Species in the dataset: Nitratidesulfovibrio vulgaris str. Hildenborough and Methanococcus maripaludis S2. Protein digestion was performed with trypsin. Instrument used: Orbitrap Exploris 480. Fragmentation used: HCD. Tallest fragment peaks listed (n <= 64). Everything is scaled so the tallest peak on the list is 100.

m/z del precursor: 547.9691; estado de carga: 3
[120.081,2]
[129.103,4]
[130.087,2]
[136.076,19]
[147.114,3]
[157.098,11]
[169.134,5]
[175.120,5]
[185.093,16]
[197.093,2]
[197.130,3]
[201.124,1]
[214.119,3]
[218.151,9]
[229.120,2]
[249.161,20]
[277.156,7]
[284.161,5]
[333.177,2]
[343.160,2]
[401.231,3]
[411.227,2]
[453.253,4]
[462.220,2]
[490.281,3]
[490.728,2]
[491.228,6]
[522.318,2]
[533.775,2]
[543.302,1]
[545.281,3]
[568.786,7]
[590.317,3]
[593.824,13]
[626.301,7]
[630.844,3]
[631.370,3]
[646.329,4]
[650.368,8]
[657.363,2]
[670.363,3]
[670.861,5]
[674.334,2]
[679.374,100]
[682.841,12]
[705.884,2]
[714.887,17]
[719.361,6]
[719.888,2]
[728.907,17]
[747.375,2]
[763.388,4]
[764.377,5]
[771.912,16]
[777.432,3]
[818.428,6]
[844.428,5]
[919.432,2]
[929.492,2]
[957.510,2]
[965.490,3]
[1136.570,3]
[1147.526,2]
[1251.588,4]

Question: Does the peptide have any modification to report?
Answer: No, none to report.

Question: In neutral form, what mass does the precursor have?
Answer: Neutral mass: 1640.885 Da; formula: (m/z − 1.00728) × 3.

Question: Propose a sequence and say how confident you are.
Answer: VNEITRPDNLAMIR
Certainty: 99%

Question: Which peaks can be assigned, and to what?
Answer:
y1 175.120
b2-NH3 197.093
b2 214.119
b3 343.160
y4 490.281
y9++ 543.302
y10++ 593.824
y11++ 650.368
y12-H2O++ 705.884
y12++ 714.887
y13-NH3++ 763.388
y13++ 771.912
y8 929.492
Probably mixed in: IYLDGNFVEKEDAK, 3+, precursor 547.61. Ions: y1 147.114, y2 218.151, b2 277.156, y3 333.177, y4 462.220, y5 590.317, y6 719.361, y7 818.428, y10 1136.570, y11 1251.588